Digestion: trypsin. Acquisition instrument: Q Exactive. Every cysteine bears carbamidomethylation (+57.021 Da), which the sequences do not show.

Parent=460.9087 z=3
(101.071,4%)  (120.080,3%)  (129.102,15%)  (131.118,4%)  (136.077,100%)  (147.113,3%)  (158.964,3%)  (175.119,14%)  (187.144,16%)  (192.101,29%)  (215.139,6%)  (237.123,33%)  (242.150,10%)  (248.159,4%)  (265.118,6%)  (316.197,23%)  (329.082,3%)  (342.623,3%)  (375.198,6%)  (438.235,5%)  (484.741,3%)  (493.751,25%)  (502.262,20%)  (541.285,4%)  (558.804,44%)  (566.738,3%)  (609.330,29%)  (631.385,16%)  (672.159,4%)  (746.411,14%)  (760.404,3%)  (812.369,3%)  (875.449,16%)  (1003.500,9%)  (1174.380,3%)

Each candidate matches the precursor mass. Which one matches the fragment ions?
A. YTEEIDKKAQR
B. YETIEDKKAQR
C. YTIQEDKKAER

YTIQEDKKAER, candidate C. How many b and y ions match? 4 for A, 2 for B and 12 for C.

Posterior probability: 0.99
Fragment ions:
m/z 101.071: Q immonium
m/z 136.077: Y immonium
m/z 175.119: y1+
m/z 187.144: int(TI-CO)
m/z 215.139: int(TI)
m/z 237.123: a2+
m/z 242.150: int(IQ)
m/z 265.118: b2+
m/z 316.197: y5++
m/z 375.198: y3+
m/z 438.235: y7++
m/z 493.751: y8-NH3++
m/z 502.262: y8++
m/z 558.804: y9++
m/z 609.330: y10++
m/z 631.385: y5+
m/z 746.411: y6+
m/z 875.449: y7+
m/z 1003.500: y8+